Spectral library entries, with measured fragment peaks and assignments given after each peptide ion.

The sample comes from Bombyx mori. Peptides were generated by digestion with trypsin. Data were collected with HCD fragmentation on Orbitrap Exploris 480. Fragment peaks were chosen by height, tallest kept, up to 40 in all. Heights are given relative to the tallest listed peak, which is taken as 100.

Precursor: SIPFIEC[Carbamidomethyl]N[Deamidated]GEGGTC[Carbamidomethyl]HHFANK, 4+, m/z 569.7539
159.077[13]
173.129[100] = a2
175.119[10]
187.072[7]
201.124[18] = b2
212.103[21]
217.134[49]
226.119[6]
233.165[10]
244.131[6] = y2-NH3
245.129[54]
247.146[7]
249.160[12]
253.130[22]
261.157[17] = y2
310.177[14]
322.188[32]
325.189[10]
332.195[10] = y3
358.213[16] = internal-IPF
476.242[16]
479.264[10] = y4
487.257[17] = internal-PFIE
514.209[10]
564.755[24] = y10++
616.323[9] = y5
627.293[10]
629.280[6] = y11++
657.787[15] = y12++
698.337[13]
715.300[8] = y13++
740.382[8]
772.372[7]
795.313[6] = y14++
845.407[8]
846.408[14]
854.423[8]
861.473[11]
902.517[5]
1009.472[14]
Match confidence: 0.99